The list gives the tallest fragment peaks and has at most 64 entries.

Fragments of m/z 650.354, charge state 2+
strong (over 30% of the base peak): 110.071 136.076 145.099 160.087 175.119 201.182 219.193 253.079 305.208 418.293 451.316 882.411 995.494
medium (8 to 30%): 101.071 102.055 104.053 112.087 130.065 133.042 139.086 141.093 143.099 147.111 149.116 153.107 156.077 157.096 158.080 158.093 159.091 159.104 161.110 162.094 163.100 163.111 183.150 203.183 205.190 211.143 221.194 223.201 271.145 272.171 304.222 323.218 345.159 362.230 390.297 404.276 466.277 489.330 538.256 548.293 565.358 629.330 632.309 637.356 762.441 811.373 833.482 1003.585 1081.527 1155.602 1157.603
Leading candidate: [iTRAQ8plex]-LAC[Carbamidomethyl]IAYER
Match probability: 0.95
Mods: an iTRAQ 8-plex tag on the N-terminus and carbamidomethylation on C3
Molecular formula: C50[13C]7H94N15[15N]O16S
Share of listed intensity explained: 25%
Neutral mass: 1298.693 Da
Fragment matches: imm E (102.055); imm R-NH3 (112.087); imm C(cam) (133.042); imm Y (136.076); y1-NH3 (158.093); y1 (175.119); int AC[Carbamidomethyl]I (345.159); a1 (390.297); b1 (418.293); b2 (489.330); y4 (538.256); b4 (762.441); y6 (811.373); b5 (833.482); y7 (882.411)

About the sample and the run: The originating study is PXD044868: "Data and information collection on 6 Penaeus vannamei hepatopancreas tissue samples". In terms of species, the sample is from Penaeus vannamei. Proteins were proteolysed with trypsin. Spectrometer: Q Exactive HF.